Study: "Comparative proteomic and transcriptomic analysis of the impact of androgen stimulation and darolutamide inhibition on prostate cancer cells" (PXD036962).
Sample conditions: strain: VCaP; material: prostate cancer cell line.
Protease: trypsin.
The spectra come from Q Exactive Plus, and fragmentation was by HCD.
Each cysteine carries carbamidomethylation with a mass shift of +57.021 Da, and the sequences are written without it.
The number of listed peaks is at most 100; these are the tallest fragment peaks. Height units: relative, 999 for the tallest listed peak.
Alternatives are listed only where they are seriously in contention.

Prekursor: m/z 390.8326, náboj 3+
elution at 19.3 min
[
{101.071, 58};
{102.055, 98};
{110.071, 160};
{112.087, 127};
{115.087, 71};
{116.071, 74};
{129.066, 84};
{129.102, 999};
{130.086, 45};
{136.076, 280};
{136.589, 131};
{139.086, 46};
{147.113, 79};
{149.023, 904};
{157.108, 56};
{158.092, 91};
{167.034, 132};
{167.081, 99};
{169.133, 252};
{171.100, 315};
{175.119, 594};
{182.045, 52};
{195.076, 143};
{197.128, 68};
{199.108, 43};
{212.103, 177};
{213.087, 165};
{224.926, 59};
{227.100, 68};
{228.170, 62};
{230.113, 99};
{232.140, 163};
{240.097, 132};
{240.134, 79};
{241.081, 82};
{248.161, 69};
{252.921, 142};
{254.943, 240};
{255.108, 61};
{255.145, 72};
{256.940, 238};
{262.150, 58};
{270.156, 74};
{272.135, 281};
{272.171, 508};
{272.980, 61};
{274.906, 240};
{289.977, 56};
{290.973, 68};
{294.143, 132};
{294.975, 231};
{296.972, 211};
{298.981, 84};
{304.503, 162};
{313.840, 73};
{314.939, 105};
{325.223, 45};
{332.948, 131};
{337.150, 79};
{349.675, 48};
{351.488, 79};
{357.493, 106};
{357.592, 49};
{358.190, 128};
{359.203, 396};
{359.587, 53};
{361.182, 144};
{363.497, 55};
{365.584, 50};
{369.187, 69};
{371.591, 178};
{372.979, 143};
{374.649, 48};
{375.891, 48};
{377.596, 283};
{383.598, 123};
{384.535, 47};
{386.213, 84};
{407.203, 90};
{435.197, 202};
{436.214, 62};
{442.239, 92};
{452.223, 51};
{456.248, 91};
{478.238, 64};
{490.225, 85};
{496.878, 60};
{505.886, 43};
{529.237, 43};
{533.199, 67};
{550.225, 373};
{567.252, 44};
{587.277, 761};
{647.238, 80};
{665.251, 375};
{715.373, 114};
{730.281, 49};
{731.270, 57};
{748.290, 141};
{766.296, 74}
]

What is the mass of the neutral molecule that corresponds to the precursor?
The expression (m/z − 1.00728) × 3 evaluates to 1169.476 Da.

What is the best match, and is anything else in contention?
RDYDDM(ox)SPR (0.99)

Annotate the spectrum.
112.087 = immonium R-NH3, 136.076 = immonium Y, 136.589 = y(2)++, 157.108 = y(1)-H2O, 158.092 = y(1)-NH3, 171.100 = y(3)-H2O++, 175.119 = y(1), 255.108 = b(2)-NH3, 255.145 = y(2)-NH3, 272.135 = b(2), 272.171 = y(2), 359.203 = y(3), 407.203 = a(3), 435.197 = b(3), 442.239 = y(4)-CH4SO, 533.199 = b(4)-NH3, 550.225 = b(4), 647.238 = b(5)-H2O, 665.251 = b(5), 748.290 = b(6)-CH4SO
Likely also present: QEPVKPEEGR/3 at m/z 390.20, with 232.140 = y(2), 361.182 = y(3), 490.225 = y(4), 587.277 = y(5), 715.373 = y(6)